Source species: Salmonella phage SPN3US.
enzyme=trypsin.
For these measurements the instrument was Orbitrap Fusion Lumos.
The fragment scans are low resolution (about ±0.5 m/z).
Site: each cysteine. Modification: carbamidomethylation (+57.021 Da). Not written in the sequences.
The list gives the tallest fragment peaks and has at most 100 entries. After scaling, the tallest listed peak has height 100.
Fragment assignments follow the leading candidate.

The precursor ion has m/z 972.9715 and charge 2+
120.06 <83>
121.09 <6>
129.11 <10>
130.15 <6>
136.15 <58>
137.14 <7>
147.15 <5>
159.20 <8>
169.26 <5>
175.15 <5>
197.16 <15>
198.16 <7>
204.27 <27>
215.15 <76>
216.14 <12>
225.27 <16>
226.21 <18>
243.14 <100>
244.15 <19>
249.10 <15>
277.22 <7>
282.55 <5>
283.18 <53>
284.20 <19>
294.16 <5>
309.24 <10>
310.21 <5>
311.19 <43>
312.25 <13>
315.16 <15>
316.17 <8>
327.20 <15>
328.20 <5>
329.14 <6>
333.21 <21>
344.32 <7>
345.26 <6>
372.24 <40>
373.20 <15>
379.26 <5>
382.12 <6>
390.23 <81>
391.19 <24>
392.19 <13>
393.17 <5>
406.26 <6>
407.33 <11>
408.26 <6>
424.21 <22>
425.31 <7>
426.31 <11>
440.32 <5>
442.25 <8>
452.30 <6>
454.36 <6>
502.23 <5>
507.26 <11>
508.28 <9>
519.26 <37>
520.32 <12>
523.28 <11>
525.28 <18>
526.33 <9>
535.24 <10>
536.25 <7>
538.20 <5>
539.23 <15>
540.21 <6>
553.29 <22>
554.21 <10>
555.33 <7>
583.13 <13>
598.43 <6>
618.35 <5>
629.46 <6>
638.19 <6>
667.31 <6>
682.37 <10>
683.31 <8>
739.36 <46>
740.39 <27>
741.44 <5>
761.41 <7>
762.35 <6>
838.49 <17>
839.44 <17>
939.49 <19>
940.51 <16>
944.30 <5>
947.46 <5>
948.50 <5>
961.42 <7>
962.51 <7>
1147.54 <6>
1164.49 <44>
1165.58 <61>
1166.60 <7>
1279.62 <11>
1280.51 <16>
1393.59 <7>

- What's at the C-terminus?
  K (lysine).

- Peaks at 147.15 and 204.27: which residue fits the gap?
  The gap amounts to 57.12; the matching residue is glycine (G) at residue mass 57.02.

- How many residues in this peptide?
  Residue count: 16.

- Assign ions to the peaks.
  120.06 -> imm. F, 129.11 -> y1-H2O+, 136.15 -> imm. Y, 147.15 -> y1+, 159.20 -> imm. W, 204.27 -> y2+, 215.15 -> a2+, 225.27 -> b2-H2O+, 243.14 -> b2+, 315.16 -> y3-H2O+, 333.21 -> y3+, 372.24 -> b3-H2O+, 390.23 -> b3+, 391.19 -> b3+ isotope, 502.23 -> y4-NH3+, 519.26 -> y4+, 520.32 -> y4+ isotope, 525.28 -> a4+, 535.24 -> b4-H2O+, 553.29 -> b4+, 554.21 -> b4+ isotope, 682.37 -> y5+, 739.36 -> y6+, 740.39 -> y6+ isotope, 838.49 -> y7+, 939.49 -> y8+, 1147.54 -> y10-NH3+, 1164.49 -> y10+, 1279.62 -> y11+

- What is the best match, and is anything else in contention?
  EIFYIDPQTVGYWEGK (confidence 99%)

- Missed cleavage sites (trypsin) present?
  No site was missed.

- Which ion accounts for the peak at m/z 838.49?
  The peak at m/z 838.49 is y7+: the last 7 residues (VGYWEGK), charge 1+.

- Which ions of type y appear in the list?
  y1, y2, y3, y4, y5, y6, y7, y8, y10 and y11.